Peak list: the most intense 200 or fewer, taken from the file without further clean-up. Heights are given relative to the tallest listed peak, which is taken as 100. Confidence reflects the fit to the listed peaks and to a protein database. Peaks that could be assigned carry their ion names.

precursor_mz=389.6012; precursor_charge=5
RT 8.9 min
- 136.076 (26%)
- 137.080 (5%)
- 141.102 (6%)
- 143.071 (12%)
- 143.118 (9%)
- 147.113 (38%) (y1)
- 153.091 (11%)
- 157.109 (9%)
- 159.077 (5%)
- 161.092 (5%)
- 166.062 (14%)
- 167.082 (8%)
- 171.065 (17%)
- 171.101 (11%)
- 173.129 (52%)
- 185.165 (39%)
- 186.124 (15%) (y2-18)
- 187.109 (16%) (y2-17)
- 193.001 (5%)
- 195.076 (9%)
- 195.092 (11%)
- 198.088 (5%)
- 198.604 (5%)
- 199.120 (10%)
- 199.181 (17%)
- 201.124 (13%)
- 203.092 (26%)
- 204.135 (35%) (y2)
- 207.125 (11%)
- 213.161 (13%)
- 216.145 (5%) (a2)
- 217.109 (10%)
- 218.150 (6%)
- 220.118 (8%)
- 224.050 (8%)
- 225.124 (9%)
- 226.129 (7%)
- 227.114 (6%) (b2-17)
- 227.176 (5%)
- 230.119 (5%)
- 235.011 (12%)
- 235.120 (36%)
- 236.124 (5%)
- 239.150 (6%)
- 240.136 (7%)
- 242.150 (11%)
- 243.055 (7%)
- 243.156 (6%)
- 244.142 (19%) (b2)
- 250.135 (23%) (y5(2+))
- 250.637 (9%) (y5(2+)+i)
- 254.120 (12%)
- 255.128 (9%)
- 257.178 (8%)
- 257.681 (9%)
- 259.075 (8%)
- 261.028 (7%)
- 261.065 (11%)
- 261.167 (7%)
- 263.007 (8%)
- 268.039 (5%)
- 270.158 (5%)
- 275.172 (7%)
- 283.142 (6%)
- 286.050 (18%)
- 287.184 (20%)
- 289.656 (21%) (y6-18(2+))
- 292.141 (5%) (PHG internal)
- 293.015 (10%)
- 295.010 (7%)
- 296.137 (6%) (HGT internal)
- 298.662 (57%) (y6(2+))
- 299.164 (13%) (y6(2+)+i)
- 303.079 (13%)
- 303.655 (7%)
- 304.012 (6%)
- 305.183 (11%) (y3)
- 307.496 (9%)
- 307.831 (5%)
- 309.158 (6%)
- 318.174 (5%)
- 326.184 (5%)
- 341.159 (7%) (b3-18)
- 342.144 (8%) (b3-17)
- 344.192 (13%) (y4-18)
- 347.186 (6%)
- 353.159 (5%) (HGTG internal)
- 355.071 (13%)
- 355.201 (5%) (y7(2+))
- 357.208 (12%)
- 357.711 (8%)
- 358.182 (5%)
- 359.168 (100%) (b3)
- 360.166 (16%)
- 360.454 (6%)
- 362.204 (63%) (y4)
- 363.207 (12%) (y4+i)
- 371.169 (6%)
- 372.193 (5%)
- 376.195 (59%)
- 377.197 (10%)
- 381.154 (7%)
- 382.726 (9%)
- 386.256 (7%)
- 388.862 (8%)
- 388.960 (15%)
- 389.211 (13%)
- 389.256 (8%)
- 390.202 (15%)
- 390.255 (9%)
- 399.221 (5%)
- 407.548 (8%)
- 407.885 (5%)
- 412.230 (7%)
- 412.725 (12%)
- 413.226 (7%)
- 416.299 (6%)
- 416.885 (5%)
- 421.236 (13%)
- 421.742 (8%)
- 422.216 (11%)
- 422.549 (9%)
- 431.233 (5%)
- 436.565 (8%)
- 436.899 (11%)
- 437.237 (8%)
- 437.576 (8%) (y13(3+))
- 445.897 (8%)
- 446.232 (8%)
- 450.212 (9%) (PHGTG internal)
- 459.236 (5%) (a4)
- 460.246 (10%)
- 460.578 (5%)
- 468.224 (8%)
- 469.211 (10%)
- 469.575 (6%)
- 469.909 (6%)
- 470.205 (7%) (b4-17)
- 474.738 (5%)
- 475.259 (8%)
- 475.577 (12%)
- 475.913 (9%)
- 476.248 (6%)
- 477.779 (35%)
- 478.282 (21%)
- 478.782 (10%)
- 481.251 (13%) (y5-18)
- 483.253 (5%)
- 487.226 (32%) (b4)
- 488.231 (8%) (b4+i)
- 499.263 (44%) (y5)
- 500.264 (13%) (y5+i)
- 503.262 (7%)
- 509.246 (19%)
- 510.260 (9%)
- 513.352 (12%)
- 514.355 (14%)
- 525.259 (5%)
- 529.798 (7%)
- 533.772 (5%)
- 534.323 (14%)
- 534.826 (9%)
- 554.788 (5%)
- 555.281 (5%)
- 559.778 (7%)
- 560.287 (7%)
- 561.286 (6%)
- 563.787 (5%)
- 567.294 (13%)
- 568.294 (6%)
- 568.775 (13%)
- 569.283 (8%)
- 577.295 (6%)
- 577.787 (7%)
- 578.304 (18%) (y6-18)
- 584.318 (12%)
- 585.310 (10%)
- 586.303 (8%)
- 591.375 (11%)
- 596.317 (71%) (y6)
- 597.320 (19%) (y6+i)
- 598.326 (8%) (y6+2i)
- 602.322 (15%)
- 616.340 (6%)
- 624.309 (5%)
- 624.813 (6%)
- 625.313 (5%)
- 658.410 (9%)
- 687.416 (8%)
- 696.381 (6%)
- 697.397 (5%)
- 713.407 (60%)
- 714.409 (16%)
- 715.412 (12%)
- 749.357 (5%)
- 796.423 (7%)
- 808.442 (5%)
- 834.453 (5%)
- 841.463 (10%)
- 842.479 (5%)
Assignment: RSDQM[+15.9949]VRGTTSLPHGTGK, 99%
Mods: oxidation on M5
Calculated monoisotopic mass: 1942.9643 Da
Matched intensity: 31%
Backbone bonds with an ion: 11 of 17
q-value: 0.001

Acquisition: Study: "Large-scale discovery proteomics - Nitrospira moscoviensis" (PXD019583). The sample was obtained from Nitrospira moscoviensis. Sample details: strain: M-1; genome: NZ_CP011801.1; material: cells; medium: NOB mineral salts medium with nitrite; setting: membrane bioreactor, steady state; extract: membrane protein fraction (DDM solubilised). Proteins were subjected to digestion with trypsin. The experiment used Q Exactive as its mass spectrometer.